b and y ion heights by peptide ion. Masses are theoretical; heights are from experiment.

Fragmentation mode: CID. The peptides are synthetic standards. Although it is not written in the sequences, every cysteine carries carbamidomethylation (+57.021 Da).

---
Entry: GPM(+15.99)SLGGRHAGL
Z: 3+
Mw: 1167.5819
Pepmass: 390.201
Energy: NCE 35
mz: [132.102, 155.081, 189.123, 199.113, 260.160, 277.164, 302.117, 305.675, 334.185, 390.727, 397.219, 434.243, 455.222, 490.740, 502.233, 507.761, 519.251, 553.320, 556.287, 559.254, 610.342, 616.276, 667.363, 772.377, 780.448, 867.480, 909.436]
rel: [60, 119, 82, 2, 56, 9, 59, 26, 207, 9, 13, 871, 225, 172, 19, 999, 472, 4, 26, 3, 17, 1, 104, 4, 9, 4, 1]
ann: ["y1", "b2", "y2", "y4++", "y3", "y5++", "b3", "y6++", "y7++", "y8++", "y4", "y9++", "b9++", "b10++", "b5", "y10++", "b11++", "y5", "y11++", "b6", "y6", "b7", "y7", "b8", "y8", "y9", "b9"]

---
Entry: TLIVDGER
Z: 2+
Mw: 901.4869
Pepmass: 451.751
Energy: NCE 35
mz: [175.119, 215.139, 288.143, 304.162, 328.223, 344.685, 361.183, 401.227, 427.292, 476.210, 542.318, 575.278, 599.340, 688.362, 728.383, 801.446]
rel: [7, 433, 1, 5, 188, 95, 50, 10, 73, 161, 28, 494, 5, 999, 8, 4]
ann: ["y1", "b2", "y5++", "y2", "b3", "y6++", "y3", "y7++", "b4", "y4", "b5", "y5", "b6", "y6", "b7", "y7"]

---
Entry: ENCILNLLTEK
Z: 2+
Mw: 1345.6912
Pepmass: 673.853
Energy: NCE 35
mz: [244.093, 276.155, 302.189, 359.211, 377.203, 404.123, 472.295, 490.287, 517.208, 552.310, 603.371, 609.332, 630.292, 717.414, 744.334, 830.498, 857.419, 943.582, 970.503, 1071.550, 1103.613, 1200.593, 1217.656]
rel: [24, 57, 1, 62, 623, 73, 63, 381, 66, 152, 242, 31, 96, 932, 21, 999, 42, 313, 95, 15, 156, 15, 1]
ann: ["b2", "y2", "y5++", "y6++", "y3", "b3", "y8++", "y4", "b4", "y9++", "y5", "y10++", "b5", "y6", "b6", "y7", "b7", "y8", "b8", "b9", "y9", "b10", "y10"]

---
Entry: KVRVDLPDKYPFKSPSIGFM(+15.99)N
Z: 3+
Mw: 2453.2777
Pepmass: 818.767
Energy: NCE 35
mz: [242.174, 280.096, 356.229, 384.272, 427.165, 462.269, 483.340, 484.186, 526.317, 572.279, 597.270, 598.367, 607.848, 620.805, 656.375, 684.302, 702.337, 711.451, 729.909, 766.384, 781.355, 793.956, 808.504, 823.898, 837.472, 868.387, 872.424, 885.999, 923.531, 928.966, 929.515, 986.057, 986.480, 996.482, 1014.568, 1036.014, 1051.626, 1088.102, 1143.550, 1161.619, 1163.599, 1214.689, 1240.603, 1311.742, 1403.666, 1458.810, 1531.761]
rel: [1, 87, 21, 22, 29, 77, 22, 90, 280, 63, 81, 977, 999, 327, 86, 49, 289, 258, 229, 272, 279, 450, 65, 15, 114, 165, 43, 39, 398, 413, 413, 902, 902, 108, 263, 56, 271, 650, 52, 140, 102, 184, 596, 2, 88, 3, 6]
ann: ["b4++", "y2", "b6++", "b3", "y3", "b8++", "b4", "y4", "b9++", "y10++", "y5", "b5", "b10++", "y11++", "b11++", "y6", "y12++", "b6", "b12++", "y13++", "y7", "b13++", "b7", "y14++", "b14++", "y8", "y15++", "b15++", "b8", "y16++", "b16++", "b17++", "y17++", "y9", "b18++", "y18++", "b9", "b19++", "y10", "b20++", "y20++", "b10", "y11", "b11", "y12", "b12", "y13"]

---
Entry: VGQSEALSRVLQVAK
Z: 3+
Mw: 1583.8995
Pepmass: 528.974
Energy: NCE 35
mz: [157.097, 159.113, 218.150, 223.142, 279.684, 285.156, 317.218, 329.218, 372.188, 407.269, 445.277, 450.785, 464.746, 501.230, 507.327, 514.280, 542.846, 558.361, 572.267, 607.367, 650.883, 657.429, 684.386, 685.352, 714.912, 719.904, 743.423, 772.384, 813.531, 900.562, 928.485, 1027.553, 1084.684, 1140.637, 1213.726, 1268.696]
rel: [20, 2, 7, 2, 1, 56, 12, 7, 34, 24, 38, 121, 139, 70, 169, 75, 201, 75, 16, 201, 507, 68, 17, 23, 500, 15, 999, 2, 2, 2, 6, 2, 1, 1, 1, 2]
ann: ["b2", "y3++", "y2", "y4++", "y5++", "b3", "y3", "y6++", "b4", "y7++", "y4", "y8++", "b9++", "b5", "y9++", "b10++", "y10++", "y5", "b6", "y11++", "y12++", "y6", "b13++", "b7", "y13++", "b14++", "y14++", "b8", "y7", "y8", "b9", "b10", "y10", "b11", "y11", "b12"]

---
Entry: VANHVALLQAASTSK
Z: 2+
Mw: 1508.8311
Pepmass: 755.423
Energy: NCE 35
mz: [234.145, 285.156, 335.193, 346.682, 353.206, 403.224, 422.215, 422.225, 459.766, 473.777, 493.262, 495.285, 509.296, 521.283, 544.814, 544.819, 564.299, 588.330, 592.320, 613.349, 670.370, 682.370, 692.357, 705.404, 705.889, 805.441, 818.488, 918.525, 946.547, 989.563, 1017.584, 1088.621, 1088.631, 1175.653, 1225.690, 1276.701, 1339.733, 1363.733]
rel: [20, 5, 26, 3, 2, 1, 204, 204, 6, 7, 188, 6, 13, 395, 10, 10, 97, 10, 113, 145, 144, 5, 137, 181, 181, 217, 115, 206, 78, 999, 57, 430, 430, 19, 34, 7, 5, 6]
ann: ["y2", "b3", "y3", "y7++", "b7++", "y8++", "b4", "y4", "y9++", "b9++", "y5", "y10++", "b10++", "b5", "b11++", "y11++", "y6", "b12++", "b6", "y12++", "y13++", "b14++", "y7", "b7", "y14++", "y8", "b8", "y9", "b9", "y10", "b10", "b11", "y11", "b12", "y12", "b13", "y13", "b14"]

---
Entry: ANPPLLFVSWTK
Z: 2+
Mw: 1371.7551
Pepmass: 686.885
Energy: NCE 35
mz: [186.087, 248.160, 283.140, 380.193, 434.240, 440.750, 493.277, 497.292, 521.272, 545.818, 594.345, 606.361, 620.340, 651.366, 753.429, 767.409, 852.498, 880.493, 939.530, 993.577, 1090.630, 1125.609, 1187.682, 1226.657]
rel: [1, 1, 3, 1, 9, 1, 3, 1, 19, 1, 999, 8, 9, 8, 4, 17, 12, 10, 8, 2, 26, 2, 62, 3]
ann: ["b2", "y2", "b3", "b4", "y3", "y7++", "b5", "y8++", "y4", "y9++", "y10++", "b6", "y5", "y11++", "b7", "y6", "b8", "y7", "b9", "y8", "y9", "b10", "y10", "b11"]

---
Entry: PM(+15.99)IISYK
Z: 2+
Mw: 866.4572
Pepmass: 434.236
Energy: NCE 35
mz: [147.113, 245.095, 255.650, 310.176, 312.192, 358.180, 385.709, 397.208, 471.264, 510.292, 558.296, 623.376, 721.359, 770.412]
rel: [111, 439, 3, 91, 4, 210, 23, 270, 157, 254, 70, 999, 76, 303]
ann: ["y1", "b2", "y4++", "y2", "y5++", "b3", "y6++", "y3", "b4", "y4", "b5", "y5", "b6", "y6"]